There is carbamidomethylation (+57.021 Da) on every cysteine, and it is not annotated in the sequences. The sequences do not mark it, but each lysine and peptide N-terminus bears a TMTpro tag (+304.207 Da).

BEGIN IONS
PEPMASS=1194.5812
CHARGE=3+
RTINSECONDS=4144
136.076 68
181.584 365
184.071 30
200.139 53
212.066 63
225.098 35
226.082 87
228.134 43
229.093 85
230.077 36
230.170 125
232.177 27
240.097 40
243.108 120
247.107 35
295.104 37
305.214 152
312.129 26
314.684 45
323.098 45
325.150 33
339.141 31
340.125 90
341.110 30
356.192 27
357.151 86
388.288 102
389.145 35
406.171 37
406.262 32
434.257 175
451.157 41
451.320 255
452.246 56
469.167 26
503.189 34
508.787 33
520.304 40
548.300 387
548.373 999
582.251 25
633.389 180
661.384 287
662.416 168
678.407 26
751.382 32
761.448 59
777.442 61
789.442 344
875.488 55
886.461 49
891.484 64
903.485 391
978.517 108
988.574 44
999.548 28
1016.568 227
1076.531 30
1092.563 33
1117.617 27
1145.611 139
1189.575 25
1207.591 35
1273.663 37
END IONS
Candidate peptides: {"ENIQNIEQNNINNQYNQNNSNDNPK": 0.90}
Molecular formula: C135[13C]14H235N43[15N]4O55
Mass error: -4.7 ppm
Bond coverage: 15 of 24
From protein: Ubiquitin carboxyl-terminal hydrolase (PF3D7_0527200, Q8I3J3)
Location: 456-480
Organism: Plasmodium falciparum
Precursor neutral mass: 3580.722 Da
Residues whose order the peaks leave open: N9-N18
Fragment assignments:
- 548.373: y2
- 903.485: b5
- 548.300: b2
- 789.442: b4
- 661.384: b3
- 451.320: y1
- 1016.568: b6
- 633.389: a3
- 434.257: b1
- 662.416: y3
- 305.214: intact tag
- 1145.611: b7
- 243.108: int. QN
- 978.517: y6
- 357.151: int. QNN
- 229.093: int. NN
- 136.076: Y immonium
- 891.484: y5
- 777.442: y4
- 761.448: a4
- 875.488: a5
- 200.139: int. NI-CO
- 886.461: b5-NH3
- 988.574: a6
- 228.134: int. NI
- 520.304: a2
- 406.171: int. NQY
- 1273.663: b8
- 230.077: int. ND
- 1092.563: y7
- 406.262: a1
- 999.548: b6-NH3
- 1117.617: a7
- 356.192: int. NIQ
- 1189.575: y8-NH3

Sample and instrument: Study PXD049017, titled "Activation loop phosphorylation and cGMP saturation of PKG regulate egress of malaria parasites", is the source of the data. Sample source (organism): Plasmodium falciparum 3D7. Digested with trypsin. For these measurements the instrument was Orbitrap Eclipse and fragmentation was done by HCD.